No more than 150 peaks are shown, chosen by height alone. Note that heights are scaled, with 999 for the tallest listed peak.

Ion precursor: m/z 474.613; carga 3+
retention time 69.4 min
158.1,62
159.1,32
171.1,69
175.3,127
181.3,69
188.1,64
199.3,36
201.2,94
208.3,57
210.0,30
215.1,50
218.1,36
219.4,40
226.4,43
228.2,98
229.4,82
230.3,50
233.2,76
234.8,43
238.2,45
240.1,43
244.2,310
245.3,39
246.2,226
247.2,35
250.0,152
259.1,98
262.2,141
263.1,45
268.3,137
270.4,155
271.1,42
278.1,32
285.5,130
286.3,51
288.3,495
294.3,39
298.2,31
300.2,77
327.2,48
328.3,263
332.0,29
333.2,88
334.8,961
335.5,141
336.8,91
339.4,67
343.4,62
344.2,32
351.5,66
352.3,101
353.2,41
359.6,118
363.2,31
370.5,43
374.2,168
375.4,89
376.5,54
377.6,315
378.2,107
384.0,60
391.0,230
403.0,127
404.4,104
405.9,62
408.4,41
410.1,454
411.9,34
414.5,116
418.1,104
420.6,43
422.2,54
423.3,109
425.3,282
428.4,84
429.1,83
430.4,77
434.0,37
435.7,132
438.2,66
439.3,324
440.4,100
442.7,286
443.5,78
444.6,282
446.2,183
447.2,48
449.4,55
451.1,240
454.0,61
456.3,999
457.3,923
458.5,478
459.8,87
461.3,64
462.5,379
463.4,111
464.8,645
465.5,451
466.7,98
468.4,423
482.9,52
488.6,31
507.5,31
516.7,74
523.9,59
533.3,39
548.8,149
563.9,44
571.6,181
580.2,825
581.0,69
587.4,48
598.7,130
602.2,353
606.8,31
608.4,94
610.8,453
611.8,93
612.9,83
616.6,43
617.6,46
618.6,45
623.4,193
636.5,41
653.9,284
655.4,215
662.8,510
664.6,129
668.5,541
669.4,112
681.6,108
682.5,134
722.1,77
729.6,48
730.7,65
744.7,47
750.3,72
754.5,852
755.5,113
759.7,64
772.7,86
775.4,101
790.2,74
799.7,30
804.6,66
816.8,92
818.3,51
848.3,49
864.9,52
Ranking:
1) IIELEGVPVLDPK, strong, 90%
Share of listed intensity explained: 17%
Backbone bonds with an ion: 4 of 12
From protein: Ferritin (BatF92_03190, A0A0P0EWR5)
Position in protein: 73-85
Observed mass: 1420.817 Da
Order not shown by the fragments: E3-G6, P8-D11, P12-K13
What each peak is:
244.2 → y2
668.5 → y6
334.8 → y6^2
598.7 → y11^2
655.4 → b6
754.5 → b7
377.6 → b7^2
328.3 → b6^2 or a3
669.4 → y6 isotope
755.5 → b7 isotope

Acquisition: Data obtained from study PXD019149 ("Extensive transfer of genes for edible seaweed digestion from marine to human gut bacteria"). Taxon: Bacteroides thetaiotaomicron. Sample details: strain: 3731. Peptides were produced with trypsin as the protease. Mass spectrometer: LTQ Orbitrap Classic. Fragmentation method: CID. Fragment masses are of low resolution, good to about 0.5 m/z.